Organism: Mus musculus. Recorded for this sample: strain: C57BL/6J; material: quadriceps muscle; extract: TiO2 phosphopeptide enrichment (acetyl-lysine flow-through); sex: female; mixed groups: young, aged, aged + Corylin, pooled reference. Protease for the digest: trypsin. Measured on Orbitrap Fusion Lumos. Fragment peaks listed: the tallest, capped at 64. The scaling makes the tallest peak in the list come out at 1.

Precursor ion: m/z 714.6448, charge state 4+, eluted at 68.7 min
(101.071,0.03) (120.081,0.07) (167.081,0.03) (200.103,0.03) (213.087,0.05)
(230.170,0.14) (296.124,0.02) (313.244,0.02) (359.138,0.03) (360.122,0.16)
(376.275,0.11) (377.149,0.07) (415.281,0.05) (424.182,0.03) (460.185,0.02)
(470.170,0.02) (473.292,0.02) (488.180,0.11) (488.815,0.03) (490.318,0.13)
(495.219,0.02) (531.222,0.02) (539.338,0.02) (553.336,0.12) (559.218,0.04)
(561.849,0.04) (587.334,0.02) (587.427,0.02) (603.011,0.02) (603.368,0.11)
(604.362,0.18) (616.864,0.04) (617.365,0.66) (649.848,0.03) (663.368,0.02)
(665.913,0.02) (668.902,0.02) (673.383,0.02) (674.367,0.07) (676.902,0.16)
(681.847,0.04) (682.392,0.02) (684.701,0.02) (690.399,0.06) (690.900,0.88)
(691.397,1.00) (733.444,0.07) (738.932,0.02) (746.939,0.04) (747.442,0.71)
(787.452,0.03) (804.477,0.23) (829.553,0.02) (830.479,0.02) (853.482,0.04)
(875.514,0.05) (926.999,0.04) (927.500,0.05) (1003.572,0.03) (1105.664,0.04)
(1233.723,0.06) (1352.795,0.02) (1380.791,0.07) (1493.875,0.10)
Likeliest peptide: [TMT6plex]-K[TMT6plex]IEFEQFLPMMQAISNNK[TMT6plex] (fairly high, 90%)
PTMs: a TMT 6/10/11-plex tag on the N-terminus, a TMT 6/10/11-plex tag on K1 and a TMT 6/10/11-plex tag on K18; Molecular formula: C121[13C]12H214N27[15N]3O34S2; Precursor error: -6.7 ppm; Backbone bonds with an ion: 14 of 17; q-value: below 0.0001; Protein match: Myosin light chain 1/3, skeletal muscle isoform (Myl1, P05977); Residues: 101-118; Species: Mus musculus; Observed mass: 2854.550 Da
Annotation:
376.28 → y1
490.32 → y2
604.36 → y3
691.40 → y4
804.48 → y5
875.51 → y6
1003.57 → y7
587.43 → b1
829.55 → b3
415.28 → b3^2
488.82 → b4^2
1105.66 → b5
553.34 → b5^2
1233.72 → b6
617.37 → b6^2
1380.79 → b7
690.90 → b7^2
1493.88 → b8
747.44 → b8^2
927.00 → b11^2
473.29 → y2-NH3
587.33 → y3-NH3
673.38 → y4-H2O
674.37 → y4-NH3
787.45 → y5-NH3
682.39 → b7-NH3^2
738.93 → b8-NH3^2
1352.80 → a7
200.10 → int. QA
101.07 → immonium Q
120.08 → immonium F
230.17 → tag ion
927.50 → b11^2 M+1